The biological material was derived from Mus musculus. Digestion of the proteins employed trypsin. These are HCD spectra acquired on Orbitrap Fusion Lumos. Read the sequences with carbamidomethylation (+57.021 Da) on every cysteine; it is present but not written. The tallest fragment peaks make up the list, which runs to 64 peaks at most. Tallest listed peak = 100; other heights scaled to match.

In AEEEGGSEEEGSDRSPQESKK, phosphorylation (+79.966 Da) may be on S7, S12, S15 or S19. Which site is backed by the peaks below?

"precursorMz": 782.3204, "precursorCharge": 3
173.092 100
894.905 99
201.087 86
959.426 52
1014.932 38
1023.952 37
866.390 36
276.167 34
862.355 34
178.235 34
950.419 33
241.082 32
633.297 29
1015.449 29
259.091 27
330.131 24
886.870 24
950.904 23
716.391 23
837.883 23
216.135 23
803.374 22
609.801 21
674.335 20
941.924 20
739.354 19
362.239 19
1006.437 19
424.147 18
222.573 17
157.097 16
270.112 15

A fit to y11 2+ at 609.801, y12 2+ at 674.335 and y14 2+ at 803.374 is obtained with S7 and not with S12. Fits S7, not S15: y11 2+ at 609.801, y12 2+ at 674.335 and y14 2+ at 803.374. y11 2+ at 609.801, y6 at 716.391 and y14 2+ at 803.374 can be explained by S7 but not by S19. With the modification at S7, the peptide reads AEEEGGS[+79.9663]EEEGSDRSPQESKK.

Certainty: 90%
Other possibilities: AEEEGGSEEEGSDRS[+79.9663]PQESKK 5%
Peak identities for the leading candidate: 362.24 -> y3 +SKK, 716.39 -> y6 +PQE, 609.80 -> y11 2+, 674.34 -> y12 2+ +E, 803.37 -> y14 2+ +EE, 886.87 -> y15 2+ +S[+79.9663], 201.09 -> b2 +AE, 330.13 -> b3 +E, 837.88 -> y15-H3PO4 2+, 866.39 -> y16-H3PO4 2+, 894.91 -> y17-H3PO4 2+, 959.43 -> y18-H3PO4 2+, 1023.95 -> y19-H3PO4 2+, 173.09 -> a2, 216.14 -> SK internal, 241.08 -> EE-H2O internal, 259.09 -> EE internal